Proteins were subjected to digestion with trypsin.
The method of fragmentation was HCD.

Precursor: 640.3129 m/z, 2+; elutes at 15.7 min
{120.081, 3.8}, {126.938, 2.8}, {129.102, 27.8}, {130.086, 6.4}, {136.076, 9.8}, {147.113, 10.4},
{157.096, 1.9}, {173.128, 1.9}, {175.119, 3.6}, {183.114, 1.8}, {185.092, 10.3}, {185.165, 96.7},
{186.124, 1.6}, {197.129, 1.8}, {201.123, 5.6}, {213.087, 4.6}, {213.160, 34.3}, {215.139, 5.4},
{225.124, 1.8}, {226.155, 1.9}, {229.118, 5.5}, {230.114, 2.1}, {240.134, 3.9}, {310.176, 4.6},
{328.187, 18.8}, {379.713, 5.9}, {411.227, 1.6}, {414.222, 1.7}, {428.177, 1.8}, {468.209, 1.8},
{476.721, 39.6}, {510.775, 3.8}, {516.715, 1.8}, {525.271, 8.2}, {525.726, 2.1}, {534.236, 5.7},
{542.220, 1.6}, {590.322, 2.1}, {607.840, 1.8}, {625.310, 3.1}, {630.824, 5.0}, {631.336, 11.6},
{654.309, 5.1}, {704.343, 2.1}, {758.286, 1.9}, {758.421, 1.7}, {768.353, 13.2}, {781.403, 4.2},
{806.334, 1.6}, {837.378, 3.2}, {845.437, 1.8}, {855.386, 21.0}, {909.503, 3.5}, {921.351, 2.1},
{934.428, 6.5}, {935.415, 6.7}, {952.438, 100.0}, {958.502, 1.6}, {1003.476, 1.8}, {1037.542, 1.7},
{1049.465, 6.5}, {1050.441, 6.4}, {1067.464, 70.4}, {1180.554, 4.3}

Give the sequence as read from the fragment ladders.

The uncharged mass of the precursor at m/z 640.3129 (2+) is 1278.611 Da.

y series | from C-terminus | start H2O + H+ (19.018):
y1 147.113: +128.095 = K
y2 310.176: +163.063 = Y
y3 411.227: +101.051 = T
y4 525.271: +114.044 = N
y5 654.309: +129.038 = E
y6 768.353: +114.044 = N
y7 855.386: +87.033 = S
y8 952.438: +97.052 = P
y9 1067.464: +115.026 = D
y10 1180.554: +113.090 = L/I
The gap from the last y ion to the whole peptide (MH+) is 99.06, which corresponds to V

b-ion series, N-terminus onward, starting at 1.007 (a proton):
b2 213.160: +212.153 = a gap, perhaps L/I + V
b3 328.187: +115.027 = D

The peptide in the match is VIDPSNENTYK, at 1278.609 Da by calculation. The ladders do not distinguish L from I.

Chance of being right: 0.99
Annotation:
147.11  y(1) +K
310.18  y(2) +Y
411.23  y(3) +T
525.27  y(4) +N
654.31  y(5) +E
768.35  y(6) +N
855.39  y(7) +S
952.44  y(8) +P
476.72  y(8)²⁺
1067.46  y(9) +D
534.24  y(9)²⁺
1180.55  y(10) +I
213.16  b(2) +VI
328.19  b(3) +D
129.10  y(1)-H2O
130.09  y(1)-NH3
837.38  y(7)-H2O
934.43  y(8)-H2O
935.42  y(8)-NH3
468.21  y(8)-NH3²⁺
1050.44  y(9)-NH3
525.73  y(9)-NH3²⁺
185.17  a(2)
157.10  internal-PS-CO
185.09  internal-PS
201.12  internal-ID-CO
213.09  internal-DP
229.12  internal-ID
428.18  internal-PSNE
542.22  internal-PSNEN
136.08  Imm-Y